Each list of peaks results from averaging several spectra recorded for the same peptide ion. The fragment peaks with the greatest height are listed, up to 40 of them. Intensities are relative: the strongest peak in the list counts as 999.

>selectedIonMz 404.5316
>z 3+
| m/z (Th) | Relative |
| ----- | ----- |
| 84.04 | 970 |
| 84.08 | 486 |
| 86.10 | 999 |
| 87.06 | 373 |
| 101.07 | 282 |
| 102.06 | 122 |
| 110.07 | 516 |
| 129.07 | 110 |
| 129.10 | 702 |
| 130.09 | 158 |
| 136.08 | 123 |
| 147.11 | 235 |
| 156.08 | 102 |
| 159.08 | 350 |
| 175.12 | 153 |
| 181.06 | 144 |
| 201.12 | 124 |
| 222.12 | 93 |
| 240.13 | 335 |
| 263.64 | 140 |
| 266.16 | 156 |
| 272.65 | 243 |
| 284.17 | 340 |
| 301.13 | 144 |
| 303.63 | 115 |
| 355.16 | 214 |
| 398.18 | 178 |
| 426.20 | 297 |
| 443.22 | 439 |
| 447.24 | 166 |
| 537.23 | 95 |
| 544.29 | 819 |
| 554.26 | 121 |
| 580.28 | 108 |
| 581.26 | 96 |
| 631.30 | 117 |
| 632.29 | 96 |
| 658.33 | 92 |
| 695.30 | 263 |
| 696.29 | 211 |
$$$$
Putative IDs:
#1 Q(pyro)KN(deam)AQNPYHK: 99%
Modified residues: cyclisation to pyroglutamate on Q1 and deamidation on N3
Formula: C53H78N16O17
Calculated monoisotopic mass: 1210.5731 Da
Intensity explained: 70%
Source protein: Dipeptide-binding protein (dppA, P23847)
Location: 125-134
Peak labels: y1 at 147.11; y2 at 284.17; y3 at 447.24; y4 at 544.29; y4^2+ at 272.65; y5 at 658.33; b2 at 240.13; b3 at 355.16; b4 at 426.20; b5 at 554.26; y1-H2O at 129.10; y1-NH3 at 130.09; y2-H2O at 266.16; b2-H2O at 222.12; b5-NH3 at 537.23; a1 at 84.04; YH internal at 301.13; PYH internal at 398.18; KN(deam)AQ internal at 443.22; imm K-NH3 at 84.08; imm N at 87.06; imm Q at 101.07; imm H at 110.07; imm Y at 136.08

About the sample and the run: The sample originates from Escherichia coli. Frag. method: HCD.